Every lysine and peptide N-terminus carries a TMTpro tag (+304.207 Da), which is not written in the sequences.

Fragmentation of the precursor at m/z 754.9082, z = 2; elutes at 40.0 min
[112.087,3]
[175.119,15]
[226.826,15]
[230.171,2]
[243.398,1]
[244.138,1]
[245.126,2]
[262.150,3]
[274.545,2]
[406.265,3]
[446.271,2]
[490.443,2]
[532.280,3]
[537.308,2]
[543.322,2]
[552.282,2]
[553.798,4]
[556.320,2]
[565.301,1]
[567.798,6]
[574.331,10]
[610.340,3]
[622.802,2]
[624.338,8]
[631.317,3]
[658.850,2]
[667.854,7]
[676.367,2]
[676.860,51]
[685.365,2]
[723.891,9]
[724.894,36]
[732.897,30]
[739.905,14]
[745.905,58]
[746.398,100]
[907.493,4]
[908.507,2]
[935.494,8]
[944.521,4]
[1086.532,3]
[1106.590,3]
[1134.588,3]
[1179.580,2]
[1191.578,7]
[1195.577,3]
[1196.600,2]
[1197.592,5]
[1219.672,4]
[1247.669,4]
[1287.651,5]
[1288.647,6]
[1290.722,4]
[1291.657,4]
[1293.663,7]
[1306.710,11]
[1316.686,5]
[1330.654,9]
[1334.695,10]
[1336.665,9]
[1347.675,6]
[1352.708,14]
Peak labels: R-NH3 immonium at 112.087 | y1 at 175.119 | y2-H2O at 244.138 | y2-NH3 at 245.126 | y2 at 262.150 | b1 at 406.265 | y4 at 446.271 | b7++ at 532.280 | b2 at 543.322 | y10++ at 552.282 | y5-H2O at 556.320 | b8++ at 567.798 | y5 at 574.331 | b9++ at 624.338 | b10-H2O++ at 658.850 | b10++ at 667.854 | p-H2O++ at 745.905 | p-NH3++ at 746.398 | a6 at 907.493 | b6 at 935.494 | y10-NH3 at 1086.532 | a8 at 1106.590 | b8 at 1134.588 | a9 at 1219.672 | b9 at 1247.669 | a10 at 1306.710 | b10-H2O at 1316.686 | b10 at 1334.695
Best hit: THAGIEQAISR and a sodium ion in place of a proton (+21.982 Da), position not fixed by the fragments
Match probability: 0.90
Other candidates: none
Precursor neutral mass: 1507.802 Da

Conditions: The proteins had been digested by trypsin. What were the spectra measured on? Orbitrap Fusion Lumos.